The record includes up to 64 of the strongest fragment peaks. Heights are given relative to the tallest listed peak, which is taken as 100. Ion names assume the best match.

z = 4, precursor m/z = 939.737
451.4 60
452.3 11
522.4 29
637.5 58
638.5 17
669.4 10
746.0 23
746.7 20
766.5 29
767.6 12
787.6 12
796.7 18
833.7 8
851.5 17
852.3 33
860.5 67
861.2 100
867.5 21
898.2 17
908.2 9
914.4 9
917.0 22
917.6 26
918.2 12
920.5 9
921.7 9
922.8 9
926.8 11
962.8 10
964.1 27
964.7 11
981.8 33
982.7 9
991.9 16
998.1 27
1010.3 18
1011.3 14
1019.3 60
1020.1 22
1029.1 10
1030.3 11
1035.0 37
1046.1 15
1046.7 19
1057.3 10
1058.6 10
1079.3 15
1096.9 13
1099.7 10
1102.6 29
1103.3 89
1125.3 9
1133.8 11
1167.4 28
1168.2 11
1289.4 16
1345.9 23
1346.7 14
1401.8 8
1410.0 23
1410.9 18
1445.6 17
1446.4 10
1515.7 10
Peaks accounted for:
451.4 → y(1)
522.4 → y(2)
637.5 → y(3)
766.5 → y(4)
867.5 → y(5)
833.7 → y(12)^2+
898.2 → y(13)^2+
962.8 → y(14)^2+
1019.3 → y(15)^2+
1133.8 → y(17)^2+
669.4 → b(6)
1058.6 → b(9)
746.0 → b(10)^2+
796.7 → b(11)^2+
860.5 → b(12)^2+
917.0 → b(13)^2+
981.8 → b(14)^2+
1046.1 → b(15)^2+
1102.6 → b(16)^2+
1167.4 → b(17)^2+
1289.4 → b(19)^2+
1345.9 → b(20)^2+
1410.0 → b(21)^2+
1445.6 → b(22)^2+
920.5 → y(6)-H2O
908.2 → b(13)-H2O^2+
452.3 → y(1) isotope
638.5 → y(3) isotope
767.6 → y(4) isotope
Candidate: ALEQQVEEMK[TMTpro]TQLEELEDELQATEDAK[TMTpro]
P(correct): 0.99
Mods: a TMTpro tag on K10 and a TMTpro tag on K27 | Chemical formula: C147[13C]14H265N35[15N]4O60S | Calculated monoisotopic mass: 3754.8956 Da | Intensity explained: 50% | Bond coverage: 18 of 26 | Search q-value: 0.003 | Source protein: Myosin-9 (MYH9, P35579) | Observed mass: 3754.919 Da

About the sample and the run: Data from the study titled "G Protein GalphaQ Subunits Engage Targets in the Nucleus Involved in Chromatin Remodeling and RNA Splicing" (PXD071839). The sample material stems from Homo sapiens. Recorded for this sample: strain: HEK293A; material: cells; extract: streptavidin pulldown of biotinylated proteins; multiplexed conditions: Galphaq(Q209L)-TurboID, Galphaq(wild type)-TurboID, TurboID-CaaX control. Digest: trypsin. Measured on Orbitrap Fusion (CID). Fragment m/z values are accurate only to about 0.5.